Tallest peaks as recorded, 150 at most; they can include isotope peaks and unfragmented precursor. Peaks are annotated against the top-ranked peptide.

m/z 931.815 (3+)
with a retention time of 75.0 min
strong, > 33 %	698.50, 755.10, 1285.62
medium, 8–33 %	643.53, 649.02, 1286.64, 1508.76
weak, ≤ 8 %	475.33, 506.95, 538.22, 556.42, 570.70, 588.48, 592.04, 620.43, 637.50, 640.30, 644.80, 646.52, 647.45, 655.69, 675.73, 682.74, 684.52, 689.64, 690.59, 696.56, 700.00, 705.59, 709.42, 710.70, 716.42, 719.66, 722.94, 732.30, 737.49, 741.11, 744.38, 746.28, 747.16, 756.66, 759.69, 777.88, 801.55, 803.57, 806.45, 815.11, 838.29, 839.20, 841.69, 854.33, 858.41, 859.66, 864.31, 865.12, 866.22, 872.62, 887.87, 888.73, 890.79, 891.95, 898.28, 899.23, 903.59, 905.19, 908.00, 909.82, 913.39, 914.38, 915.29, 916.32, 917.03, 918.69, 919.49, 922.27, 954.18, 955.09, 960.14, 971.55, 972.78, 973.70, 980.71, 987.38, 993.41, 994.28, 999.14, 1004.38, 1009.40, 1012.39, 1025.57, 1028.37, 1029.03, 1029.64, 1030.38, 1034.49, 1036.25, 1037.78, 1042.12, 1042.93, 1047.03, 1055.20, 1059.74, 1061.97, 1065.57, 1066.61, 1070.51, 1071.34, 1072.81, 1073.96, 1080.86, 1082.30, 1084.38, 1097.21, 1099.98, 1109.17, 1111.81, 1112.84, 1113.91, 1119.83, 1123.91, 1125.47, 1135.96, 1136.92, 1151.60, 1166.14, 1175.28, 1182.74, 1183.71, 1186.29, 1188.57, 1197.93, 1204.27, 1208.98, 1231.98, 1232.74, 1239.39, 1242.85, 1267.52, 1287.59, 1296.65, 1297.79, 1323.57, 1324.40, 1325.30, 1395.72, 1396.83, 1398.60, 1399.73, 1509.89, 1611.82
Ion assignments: 1285.62 y10, 643.53 y10^2, 1398.60 y11, 700.00 y11^2, 649.02 b13^2, 698.50 b14^2, 1508.76 b15, 755.10 b15^2, 1242.85 b23^2, 1324.40 b24^2, 1286.64 y10 iso1, 1399.73 y11 iso1, 1509.89 b15 iso1
Candidates, best first:
  NM(ox)GRPDILVVAGGVIPPQDYDFLYK (99%)
Modifications: oxidation on M2
Elemental formula: C128H197N31O37S
Calculated mass: 2792.4207 Da
Intensity explained: 72%
Cleavages seen: 5 of 24
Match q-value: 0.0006
Precursor neutral mass: 2792.423 Da

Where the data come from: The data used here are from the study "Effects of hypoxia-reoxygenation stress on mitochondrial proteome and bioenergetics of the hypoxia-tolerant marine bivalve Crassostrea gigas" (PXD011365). Derived from Magallana gigas. Conditions of this sample: material: gill mitochondria. The protease here was trypsin. Spectra were acquired by CID fragmentation. Fragments were measured at unit resolution, so match them within 0.5 m/z.